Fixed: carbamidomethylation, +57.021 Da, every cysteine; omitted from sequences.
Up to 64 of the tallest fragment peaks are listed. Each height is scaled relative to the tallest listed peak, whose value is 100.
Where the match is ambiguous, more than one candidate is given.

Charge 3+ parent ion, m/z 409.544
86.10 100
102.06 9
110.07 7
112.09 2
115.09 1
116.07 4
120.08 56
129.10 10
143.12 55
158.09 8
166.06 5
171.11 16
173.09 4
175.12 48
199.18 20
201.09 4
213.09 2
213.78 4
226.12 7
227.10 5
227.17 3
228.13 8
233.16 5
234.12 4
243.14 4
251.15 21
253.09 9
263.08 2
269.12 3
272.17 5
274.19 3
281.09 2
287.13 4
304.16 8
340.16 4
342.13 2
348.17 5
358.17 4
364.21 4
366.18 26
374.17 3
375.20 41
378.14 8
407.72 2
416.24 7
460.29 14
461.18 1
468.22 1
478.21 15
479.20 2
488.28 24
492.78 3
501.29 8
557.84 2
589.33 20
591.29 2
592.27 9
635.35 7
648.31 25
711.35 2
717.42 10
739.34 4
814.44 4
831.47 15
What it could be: {"IHDPEFLAER": "high"}
Modifications: none; Chemical formula: C55H83N15O17; Calculated mass: 1225.6091 Da; Bonds covered: 7 of 9; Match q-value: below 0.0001; Species: Dreissena polymorpha; Precursor neutral mass: 1225.610 Da
Identified fragments:
86.10	immonium L/I
102.06	immonium E
110.07	immonium H
112.09	immonium R-NH3
120.08	immonium F
158.09	y1-NH3
173.09	internal-AE-CO
175.12	y1
201.09	internal-AE
213.09	internal-DP
227.10	internal-PE
251.15	b2
253.09	internal-HD
287.13	y2-NH3
304.16	y2
342.13	internal-DPE
348.17	b3-H2O
358.17	y3-NH3
366.18	b3
374.17	internal-PEF
375.20	y3
488.28	y4
592.27	b5
635.35	y5
711.35	a6
739.34	b6
Probably co-isolated: GIGIGMDR (2+), giving b2 171.11, b3 228.13, y4 478.21, y5 591.29, y6 648.31

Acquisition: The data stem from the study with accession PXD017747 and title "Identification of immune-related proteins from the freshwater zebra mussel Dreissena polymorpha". The sample under study is from Dreissena polymorpha. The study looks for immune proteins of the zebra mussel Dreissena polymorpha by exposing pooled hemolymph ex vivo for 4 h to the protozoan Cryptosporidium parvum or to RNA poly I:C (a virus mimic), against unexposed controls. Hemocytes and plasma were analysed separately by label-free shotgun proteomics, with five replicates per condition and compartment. Enzyme used for proteolysis: trypsin. Instrument = Q Exactive HF.